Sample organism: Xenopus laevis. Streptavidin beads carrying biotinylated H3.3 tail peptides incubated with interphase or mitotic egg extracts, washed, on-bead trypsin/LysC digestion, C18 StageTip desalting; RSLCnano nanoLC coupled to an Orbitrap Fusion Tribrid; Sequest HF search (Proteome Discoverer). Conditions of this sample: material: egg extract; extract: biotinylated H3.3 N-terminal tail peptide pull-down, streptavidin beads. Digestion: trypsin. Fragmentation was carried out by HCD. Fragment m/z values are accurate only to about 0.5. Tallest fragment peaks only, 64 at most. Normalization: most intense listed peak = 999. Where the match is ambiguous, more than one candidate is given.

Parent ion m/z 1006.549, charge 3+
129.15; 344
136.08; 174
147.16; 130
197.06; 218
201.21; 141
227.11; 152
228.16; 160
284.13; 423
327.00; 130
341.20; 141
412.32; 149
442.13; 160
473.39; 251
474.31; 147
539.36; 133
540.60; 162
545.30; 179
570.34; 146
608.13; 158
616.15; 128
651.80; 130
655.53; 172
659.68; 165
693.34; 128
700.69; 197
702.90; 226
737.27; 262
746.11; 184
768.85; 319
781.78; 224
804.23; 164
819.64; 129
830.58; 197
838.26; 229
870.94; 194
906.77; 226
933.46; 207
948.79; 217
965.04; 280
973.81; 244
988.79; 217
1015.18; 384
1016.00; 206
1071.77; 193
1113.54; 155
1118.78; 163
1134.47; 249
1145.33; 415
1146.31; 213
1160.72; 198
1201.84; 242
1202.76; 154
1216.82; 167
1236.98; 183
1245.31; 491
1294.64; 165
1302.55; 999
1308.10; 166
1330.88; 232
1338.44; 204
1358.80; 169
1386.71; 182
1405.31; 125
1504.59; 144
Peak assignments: 545.30 y(4); 768.85 y(14)^2; 1015.18 y(18)^2; 1145.33 y(20)^2; 1201.84 y(21)^2; 1245.31 y(22)^2; 830.58 y(22)^3; 1302.55 y(23)^2; 1358.80 y(24)^2; 616.15 b(6); 948.79 b(26)^3; 284.13 b(3)-H2O; 136.08 imm. Y
Putative IDs:
#1 STLINSLFLTDLYPERVVPGAADKIER (fairly high, 90%)
Modified residues: none
Elemental formula: C136H221N35O42
Calculated monoisotopic mass: 3016.6233 Da
Share of listed intensity explained: 32%
Bond coverage: 9 of 26